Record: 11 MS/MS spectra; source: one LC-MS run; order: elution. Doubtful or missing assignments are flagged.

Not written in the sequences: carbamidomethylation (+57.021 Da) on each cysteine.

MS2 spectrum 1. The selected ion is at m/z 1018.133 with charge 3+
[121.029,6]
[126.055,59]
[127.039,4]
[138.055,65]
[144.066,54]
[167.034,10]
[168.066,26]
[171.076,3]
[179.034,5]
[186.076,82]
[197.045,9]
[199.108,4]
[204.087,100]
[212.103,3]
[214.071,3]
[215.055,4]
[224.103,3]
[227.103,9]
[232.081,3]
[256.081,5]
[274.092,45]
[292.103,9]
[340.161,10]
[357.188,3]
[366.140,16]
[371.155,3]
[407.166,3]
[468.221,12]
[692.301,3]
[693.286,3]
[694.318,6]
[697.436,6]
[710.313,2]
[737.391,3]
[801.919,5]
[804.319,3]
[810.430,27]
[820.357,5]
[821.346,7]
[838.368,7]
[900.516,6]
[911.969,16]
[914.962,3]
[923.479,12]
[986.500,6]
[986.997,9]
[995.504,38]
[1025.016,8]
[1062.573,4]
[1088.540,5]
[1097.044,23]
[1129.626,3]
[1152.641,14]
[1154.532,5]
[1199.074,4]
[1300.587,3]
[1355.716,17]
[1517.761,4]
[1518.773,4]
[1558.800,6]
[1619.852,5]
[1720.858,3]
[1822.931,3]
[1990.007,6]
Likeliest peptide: unassigned

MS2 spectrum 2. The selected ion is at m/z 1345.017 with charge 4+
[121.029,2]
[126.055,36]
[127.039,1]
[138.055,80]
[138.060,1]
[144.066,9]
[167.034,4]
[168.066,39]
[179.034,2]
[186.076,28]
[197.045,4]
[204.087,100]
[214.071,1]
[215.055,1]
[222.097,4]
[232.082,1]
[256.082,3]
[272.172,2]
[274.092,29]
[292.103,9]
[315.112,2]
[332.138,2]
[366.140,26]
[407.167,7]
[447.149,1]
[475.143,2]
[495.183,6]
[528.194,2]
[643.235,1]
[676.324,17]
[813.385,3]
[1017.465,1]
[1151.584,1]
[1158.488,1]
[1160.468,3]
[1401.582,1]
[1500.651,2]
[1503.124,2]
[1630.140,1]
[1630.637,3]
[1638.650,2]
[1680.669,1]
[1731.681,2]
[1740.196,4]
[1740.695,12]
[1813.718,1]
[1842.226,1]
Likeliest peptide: CGPCPAGFTGNGSHCTDVNECNAHPCFPR, glycosylated (about 2101 Da of glycan, composition uncertain) (prob. 90%)
Ion assignments:
138.055,HexNAc fragment
144.066,HexNAc fragment
168.066,HexNAc-2H2O
186.076,HexNAc-H2O
204.087,HexNAc
272.172,y_2
274.092,NeuAc-H2O
292.103,NeuAc
315.112,b_3
366.140,HexHexNAc
447.149,a_4
475.143,b_4
528.194,Hex2HexNAc
643.235,b_6
676.324,y_5
813.385,y_6
1158.488,y_9
1160.468,Y1^3+
1401.582,y_11
1500.651,y_12
1638.650,Y0^2+
1740.196,Y1^2+
1740.695,Y1^2+ iso1

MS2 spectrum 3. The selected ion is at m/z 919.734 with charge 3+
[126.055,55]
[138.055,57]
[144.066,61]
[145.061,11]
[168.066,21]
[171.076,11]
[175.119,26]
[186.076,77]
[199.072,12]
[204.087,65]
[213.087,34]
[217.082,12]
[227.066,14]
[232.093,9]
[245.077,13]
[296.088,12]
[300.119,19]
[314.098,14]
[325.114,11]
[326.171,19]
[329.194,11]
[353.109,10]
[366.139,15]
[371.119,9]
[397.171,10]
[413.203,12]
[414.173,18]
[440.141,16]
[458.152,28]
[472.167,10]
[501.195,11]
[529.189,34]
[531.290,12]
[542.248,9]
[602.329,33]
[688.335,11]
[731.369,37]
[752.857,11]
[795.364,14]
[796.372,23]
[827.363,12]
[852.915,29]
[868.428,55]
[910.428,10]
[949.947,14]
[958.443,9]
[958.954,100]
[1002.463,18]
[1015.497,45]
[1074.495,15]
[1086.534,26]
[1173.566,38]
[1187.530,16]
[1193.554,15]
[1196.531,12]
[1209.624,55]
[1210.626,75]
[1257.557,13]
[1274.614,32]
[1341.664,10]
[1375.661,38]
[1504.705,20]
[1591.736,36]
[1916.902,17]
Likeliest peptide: EDSGSPDLSETTSAFHEANLER, carrying O-linked sugar of composition HexNAc1Hex1 (+365.132 Da) at an undetermined site (prob. 90%)
Ion assignments:
138.055,HexNAc fragment
144.066,HexNAc fragment
145.061,SG internal
168.066,HexNAc-2H2O
175.119,y_1
186.076,HexNAc-H2O
204.087,HexNAc
213.087,PD internal
217.082,a_2
227.066,b_2-H2O
232.093,SGS internal
245.077,b_2
300.119,SPD internal
314.098,b_3-H2O
326.171,PDL internal
366.139,HexHexNAc
371.119,b_4-H2O
413.203,SPDL internal
458.152,b_5-H2O
531.290,y_4
542.248,PDLSE internal
602.329,y_5
688.335,y_12^2+
731.369,y_6
752.857,y_13^2+
796.372,y_14^2+
852.915,y_15^2+
868.428,y_7
910.428,y_16^2+
949.947,y_17-H2O^2+
958.954,y_17^2+
1002.463,y_18^2+
1015.497,y_8
1074.495,y_20^2+
1086.534,y_9
1173.566,y_10
1196.531,Y0^2+
1274.614,y_11
1375.661,y_12
1504.705,y_13
1591.736,y_14
1916.902,y_17

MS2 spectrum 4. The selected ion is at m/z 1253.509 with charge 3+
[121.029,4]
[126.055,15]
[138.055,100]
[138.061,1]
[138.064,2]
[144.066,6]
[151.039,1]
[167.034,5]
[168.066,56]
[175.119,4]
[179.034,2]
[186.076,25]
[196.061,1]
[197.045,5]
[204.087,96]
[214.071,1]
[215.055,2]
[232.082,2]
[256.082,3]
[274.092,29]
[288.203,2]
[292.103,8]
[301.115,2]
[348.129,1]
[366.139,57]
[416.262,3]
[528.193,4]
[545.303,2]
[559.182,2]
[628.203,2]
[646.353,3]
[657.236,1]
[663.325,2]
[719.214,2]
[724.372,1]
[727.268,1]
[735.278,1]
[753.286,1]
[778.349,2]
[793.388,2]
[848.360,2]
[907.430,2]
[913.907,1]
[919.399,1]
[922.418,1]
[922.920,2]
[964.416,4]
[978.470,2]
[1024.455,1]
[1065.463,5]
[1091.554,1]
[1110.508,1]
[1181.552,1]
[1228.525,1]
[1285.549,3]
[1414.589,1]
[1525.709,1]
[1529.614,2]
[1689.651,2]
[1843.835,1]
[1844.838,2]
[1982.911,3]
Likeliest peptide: no confident match

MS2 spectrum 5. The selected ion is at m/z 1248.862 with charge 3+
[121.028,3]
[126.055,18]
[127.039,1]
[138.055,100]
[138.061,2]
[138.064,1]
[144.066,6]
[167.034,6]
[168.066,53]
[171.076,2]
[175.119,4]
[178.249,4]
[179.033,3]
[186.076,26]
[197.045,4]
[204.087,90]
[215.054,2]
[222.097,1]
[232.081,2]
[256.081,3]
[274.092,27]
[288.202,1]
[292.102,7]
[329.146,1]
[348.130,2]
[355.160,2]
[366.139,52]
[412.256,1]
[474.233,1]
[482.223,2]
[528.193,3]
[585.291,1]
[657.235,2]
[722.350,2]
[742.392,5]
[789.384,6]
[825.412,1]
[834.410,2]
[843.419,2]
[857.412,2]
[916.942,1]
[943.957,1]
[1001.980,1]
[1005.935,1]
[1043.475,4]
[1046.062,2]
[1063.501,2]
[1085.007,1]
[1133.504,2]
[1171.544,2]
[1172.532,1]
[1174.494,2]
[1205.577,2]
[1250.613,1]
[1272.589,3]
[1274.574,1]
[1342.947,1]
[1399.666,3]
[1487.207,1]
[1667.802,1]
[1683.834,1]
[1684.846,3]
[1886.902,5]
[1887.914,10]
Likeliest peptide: LANLTQGEDQYYLR, glycosylated (about 2061 Da of glycan, composition uncertain) (prob. 90%)
Ion assignments:
138.055,HexNAc fragment
144.066,HexNAc fragment
168.066,HexNAc-2H2O
175.119,y_1
186.076,HexNAc-H2O
204.087,HexNAc
288.202,y_2
366.139,HexHexNAc
412.256,b_4
528.193,Hex2HexNAc
742.392,y_5
857.412,y_6
943.957,Y1^2+
1043.475,y_8
1171.544,y_9
1272.589,y_10
1683.834,Y0
1886.902,Y1
1887.914,Y1 iso1

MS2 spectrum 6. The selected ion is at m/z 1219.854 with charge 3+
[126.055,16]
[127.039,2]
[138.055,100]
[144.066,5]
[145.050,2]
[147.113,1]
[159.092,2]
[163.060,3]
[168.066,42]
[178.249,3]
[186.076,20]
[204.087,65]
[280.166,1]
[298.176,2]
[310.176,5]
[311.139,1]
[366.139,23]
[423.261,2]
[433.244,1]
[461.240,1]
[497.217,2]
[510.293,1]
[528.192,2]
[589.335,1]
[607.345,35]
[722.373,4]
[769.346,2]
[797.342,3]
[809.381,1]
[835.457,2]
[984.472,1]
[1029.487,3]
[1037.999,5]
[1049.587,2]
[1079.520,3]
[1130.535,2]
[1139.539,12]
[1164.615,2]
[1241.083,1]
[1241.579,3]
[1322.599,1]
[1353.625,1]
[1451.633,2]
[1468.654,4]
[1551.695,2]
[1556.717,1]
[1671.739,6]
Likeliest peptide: YFWYHN(+1581.56)DTLLDPSLYK with an M+1 precursor (prob. 90%)
Ion assignments:
138.055,HexNAc fragment
144.066,HexNAc fragment
147.113,y_1
159.092,Imm-W
168.066,HexNAc-2H2O
186.076,HexNAc-H2O
204.087,HexNAc
280.166,PSL-H2O internal
298.176,PSL internal
310.176,y_2
311.139,b_2
366.139,HexHexNAc
423.261,y_3
461.240,PSLY internal
497.217,b_3
510.293,y_4
528.192,Hex2HexNAc
589.335,y_5-H2O
607.345,y_5
722.373,y_6
769.346,a_5
797.342,b_5
835.457,y_7
1037.999,Y0^2+
1049.587,y_9
1139.539,Y1^2+
1164.615,y_10
1241.083,Y2^2+
1241.579,Y2^2+ iso1
1353.625,b_10
1451.633,b_11-NH3
1468.654,b_11

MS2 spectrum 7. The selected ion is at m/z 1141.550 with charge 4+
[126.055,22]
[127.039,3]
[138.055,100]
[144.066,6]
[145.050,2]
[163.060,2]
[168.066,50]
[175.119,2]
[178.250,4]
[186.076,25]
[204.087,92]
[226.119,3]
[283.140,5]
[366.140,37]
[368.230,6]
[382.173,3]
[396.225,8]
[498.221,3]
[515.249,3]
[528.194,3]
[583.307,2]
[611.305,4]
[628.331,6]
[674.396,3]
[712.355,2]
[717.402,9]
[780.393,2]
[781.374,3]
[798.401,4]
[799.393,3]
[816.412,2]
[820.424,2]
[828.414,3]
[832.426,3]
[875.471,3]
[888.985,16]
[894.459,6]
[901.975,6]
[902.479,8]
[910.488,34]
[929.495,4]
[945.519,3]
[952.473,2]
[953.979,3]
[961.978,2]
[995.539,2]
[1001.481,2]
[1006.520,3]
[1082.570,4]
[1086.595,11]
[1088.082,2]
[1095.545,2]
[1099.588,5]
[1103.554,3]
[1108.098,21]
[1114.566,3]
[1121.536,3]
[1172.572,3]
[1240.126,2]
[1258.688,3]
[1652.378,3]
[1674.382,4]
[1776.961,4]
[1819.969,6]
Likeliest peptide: unidentified

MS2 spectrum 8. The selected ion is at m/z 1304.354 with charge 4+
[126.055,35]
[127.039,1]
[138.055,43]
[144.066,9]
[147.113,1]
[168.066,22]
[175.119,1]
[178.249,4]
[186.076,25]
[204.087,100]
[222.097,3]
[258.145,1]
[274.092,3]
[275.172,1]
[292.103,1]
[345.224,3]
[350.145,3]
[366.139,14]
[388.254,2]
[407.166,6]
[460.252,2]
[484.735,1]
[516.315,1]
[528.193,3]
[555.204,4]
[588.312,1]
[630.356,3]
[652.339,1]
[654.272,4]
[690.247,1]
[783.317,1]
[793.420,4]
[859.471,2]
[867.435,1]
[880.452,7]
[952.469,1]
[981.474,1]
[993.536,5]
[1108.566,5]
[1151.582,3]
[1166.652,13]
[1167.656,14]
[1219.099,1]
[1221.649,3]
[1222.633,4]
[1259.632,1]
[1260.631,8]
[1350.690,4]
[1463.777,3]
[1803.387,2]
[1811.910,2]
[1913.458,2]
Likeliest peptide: LSHNSLTNNGLASNTFN(+1589.57)SSSLLELDLSYNQLQK with an M+2 precursor (prob. 90%)
Ion assignments:
138.055,HexNAc fragment
144.066,HexNAc fragment
147.113,y_1
168.066,HexNAc-2H2O
186.076,HexNAc-H2O
204.087,HexNAc
258.145,y_2-NH3
274.092,NeuAc-H2O
275.172,y_2
292.103,NeuAc
366.139,HexHexNAc
388.254,y_3
516.315,y_4
528.193,Hex2HexNAc
630.356,y_5
652.339,b_6
793.420,y_6
867.435,b_8
880.452,y_7
981.474,b_9
993.536,y_8
1108.566,y_9
1151.582,b_11
1221.649,y_10
1350.690,y_11
1463.777,y_12
1811.910,Y0^2+
1913.458,Y1^2+

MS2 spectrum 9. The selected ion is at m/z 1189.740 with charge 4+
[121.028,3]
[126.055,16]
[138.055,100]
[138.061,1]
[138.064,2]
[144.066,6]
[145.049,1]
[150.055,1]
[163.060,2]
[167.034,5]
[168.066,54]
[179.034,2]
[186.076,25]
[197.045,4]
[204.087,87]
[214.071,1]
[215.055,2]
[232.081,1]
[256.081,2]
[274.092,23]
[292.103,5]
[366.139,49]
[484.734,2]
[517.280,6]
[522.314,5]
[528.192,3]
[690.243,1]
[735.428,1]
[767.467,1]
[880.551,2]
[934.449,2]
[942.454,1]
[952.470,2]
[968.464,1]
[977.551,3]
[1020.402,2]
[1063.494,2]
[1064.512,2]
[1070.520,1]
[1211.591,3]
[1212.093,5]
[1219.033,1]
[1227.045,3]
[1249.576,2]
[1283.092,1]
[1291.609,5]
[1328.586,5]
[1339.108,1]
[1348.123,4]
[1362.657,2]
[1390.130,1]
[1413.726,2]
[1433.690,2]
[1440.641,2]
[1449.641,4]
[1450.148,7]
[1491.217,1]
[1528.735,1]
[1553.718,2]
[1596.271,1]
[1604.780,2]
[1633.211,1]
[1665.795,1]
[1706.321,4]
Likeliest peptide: no confident match

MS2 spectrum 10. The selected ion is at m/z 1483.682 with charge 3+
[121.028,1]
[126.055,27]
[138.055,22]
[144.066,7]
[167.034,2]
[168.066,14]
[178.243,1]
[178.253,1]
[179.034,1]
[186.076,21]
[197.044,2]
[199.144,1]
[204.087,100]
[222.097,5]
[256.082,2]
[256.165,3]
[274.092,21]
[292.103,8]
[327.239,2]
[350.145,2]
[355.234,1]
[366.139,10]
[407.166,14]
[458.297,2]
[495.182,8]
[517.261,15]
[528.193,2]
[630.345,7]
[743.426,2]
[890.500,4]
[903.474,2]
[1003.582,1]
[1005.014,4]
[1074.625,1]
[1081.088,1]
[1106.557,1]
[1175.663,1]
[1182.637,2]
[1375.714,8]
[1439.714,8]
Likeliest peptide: not identified

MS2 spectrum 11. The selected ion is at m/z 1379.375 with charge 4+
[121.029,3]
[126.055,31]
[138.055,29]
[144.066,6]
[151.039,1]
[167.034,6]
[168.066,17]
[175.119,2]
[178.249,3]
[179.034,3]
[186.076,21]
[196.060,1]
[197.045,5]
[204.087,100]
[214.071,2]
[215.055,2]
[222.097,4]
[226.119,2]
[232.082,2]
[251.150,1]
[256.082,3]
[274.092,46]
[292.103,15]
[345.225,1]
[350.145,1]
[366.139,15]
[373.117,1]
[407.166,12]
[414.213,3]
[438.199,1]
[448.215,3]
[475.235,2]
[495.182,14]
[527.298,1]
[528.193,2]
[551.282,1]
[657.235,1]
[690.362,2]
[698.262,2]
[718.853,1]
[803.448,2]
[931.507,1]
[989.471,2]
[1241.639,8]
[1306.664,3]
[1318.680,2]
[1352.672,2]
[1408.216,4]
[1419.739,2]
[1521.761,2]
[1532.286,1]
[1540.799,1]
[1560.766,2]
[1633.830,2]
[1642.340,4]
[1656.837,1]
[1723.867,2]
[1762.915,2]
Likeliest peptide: IHYLYLQNNFITELPVESFQNATGLR, glycosylated (about 2434 Da of glycan, composition uncertain) (prob. 90%)
Ion assignments:
138.055,HexNAc fragment
144.066,HexNAc fragment
168.066,HexNAc-2H2O
175.119,y_1
186.076,HexNAc-H2O
204.087,HexNAc
251.150,b_2
274.092,NeuAc-H2O
292.103,NeuAc
345.225,y_3
366.139,HexHexNAc
414.213,b_3
527.298,b_4
528.193,Hex2HexNAc
657.235,HexHexNAcNeuAc
690.362,b_5
803.448,b_6
931.507,b_7
1306.664,b_10
1318.680,y_12
1419.739,b_11
1540.799,Y0^2+
1642.340,Y1^2+
1762.915,b_14

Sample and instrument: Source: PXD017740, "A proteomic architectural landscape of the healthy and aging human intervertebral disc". The sample is from Homo sapiens. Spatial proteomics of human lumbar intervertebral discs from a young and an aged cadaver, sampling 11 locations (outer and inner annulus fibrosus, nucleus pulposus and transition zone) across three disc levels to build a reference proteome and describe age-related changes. Sample details: material: intervertebral disc; extract: 4M guanidine hydrochloride extract, tryptic peptides; fraction: high pH reversed-phase fraction 2. Enzyme used for proteolysis: trypsin. The peptide ions were fragmented by HCD; the mass spectrometer was Orbitrap Fusion Lumos.